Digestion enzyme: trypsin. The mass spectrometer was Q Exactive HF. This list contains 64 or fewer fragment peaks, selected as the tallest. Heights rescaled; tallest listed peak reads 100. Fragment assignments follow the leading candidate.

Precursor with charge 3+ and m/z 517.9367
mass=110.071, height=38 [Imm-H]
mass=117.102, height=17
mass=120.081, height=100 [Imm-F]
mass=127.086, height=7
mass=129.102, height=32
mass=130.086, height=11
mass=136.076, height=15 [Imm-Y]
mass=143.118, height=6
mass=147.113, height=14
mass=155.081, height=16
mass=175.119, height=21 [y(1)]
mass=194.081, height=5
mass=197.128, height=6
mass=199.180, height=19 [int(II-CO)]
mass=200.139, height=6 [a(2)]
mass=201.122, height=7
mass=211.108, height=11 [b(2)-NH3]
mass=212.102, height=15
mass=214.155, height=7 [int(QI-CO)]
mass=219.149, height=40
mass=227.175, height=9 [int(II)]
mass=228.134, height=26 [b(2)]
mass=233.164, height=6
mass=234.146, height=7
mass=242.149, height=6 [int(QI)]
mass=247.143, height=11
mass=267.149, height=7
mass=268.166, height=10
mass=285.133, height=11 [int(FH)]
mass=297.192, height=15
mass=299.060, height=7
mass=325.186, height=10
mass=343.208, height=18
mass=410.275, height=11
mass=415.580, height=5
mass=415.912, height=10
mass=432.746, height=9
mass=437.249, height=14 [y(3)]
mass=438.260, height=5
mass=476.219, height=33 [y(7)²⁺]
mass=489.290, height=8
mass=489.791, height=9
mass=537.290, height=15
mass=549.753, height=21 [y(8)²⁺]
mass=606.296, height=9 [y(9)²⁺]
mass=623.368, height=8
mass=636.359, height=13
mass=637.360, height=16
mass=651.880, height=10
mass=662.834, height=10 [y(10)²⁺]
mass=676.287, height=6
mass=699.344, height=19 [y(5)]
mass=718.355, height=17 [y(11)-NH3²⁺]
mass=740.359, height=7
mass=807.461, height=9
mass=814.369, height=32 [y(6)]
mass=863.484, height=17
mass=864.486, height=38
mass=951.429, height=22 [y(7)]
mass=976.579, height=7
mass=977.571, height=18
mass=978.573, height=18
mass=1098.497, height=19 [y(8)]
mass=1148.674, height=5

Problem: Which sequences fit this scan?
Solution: VQIIFHDFDVYR [very high, 99%]

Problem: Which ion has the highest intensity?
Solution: m/z 120.081 is assigned as Imm-F, that is, the immonium ion of phenylalanine.

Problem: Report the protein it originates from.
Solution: CUB domain-containing protein (A0A7M7QJH2), residues 378 to 389.